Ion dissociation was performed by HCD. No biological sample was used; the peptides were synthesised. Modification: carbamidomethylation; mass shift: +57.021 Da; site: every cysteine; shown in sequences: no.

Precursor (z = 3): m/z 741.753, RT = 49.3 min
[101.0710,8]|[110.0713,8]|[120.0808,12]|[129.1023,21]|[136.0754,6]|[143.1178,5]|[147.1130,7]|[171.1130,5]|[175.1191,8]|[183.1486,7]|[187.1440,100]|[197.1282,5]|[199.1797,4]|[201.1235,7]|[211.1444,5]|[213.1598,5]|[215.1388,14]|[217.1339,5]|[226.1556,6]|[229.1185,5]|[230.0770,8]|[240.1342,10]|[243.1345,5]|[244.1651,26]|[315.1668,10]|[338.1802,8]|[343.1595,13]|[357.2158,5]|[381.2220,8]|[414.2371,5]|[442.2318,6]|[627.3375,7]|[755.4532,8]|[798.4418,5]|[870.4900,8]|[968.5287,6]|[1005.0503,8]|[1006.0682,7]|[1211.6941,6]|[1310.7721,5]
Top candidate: TIGGDLVEKVDLIDKFVHPK
Estimated confidence: probable
Mods: none
Molecular formula: C102H167N25O30
Monoisotopic mass: 2222.2311 Da
Share of listed intensity explained: 73%
Precursor neutral mass: 2222.237 Da
Peak identities: {"110.0713": "imm(H)", "120.0808": "imm(F)", "129.1023": "y1-H2O", "143.1178": "internal IG-CO", "147.1130": "y1", "171.1130": "internal IG", "187.1440": "a2", "197.1282": "b2-H2O", "201.1235": "internal DL-CO", "213.1598": "internal LV", "215.1388": "b2", "226.1556": "y2-H2O", "229.1185": "internal DL", "230.0770": "internal GGD", "244.1651": "y2", "343.1595": "internal IGGD", "357.2158": "internal VEK", "381.2220": "y3", "755.4532": "y6", "870.4900": "y7", "1005.0503": "y18 2+", "1211.6941": "y10", "1310.7721": "y11"}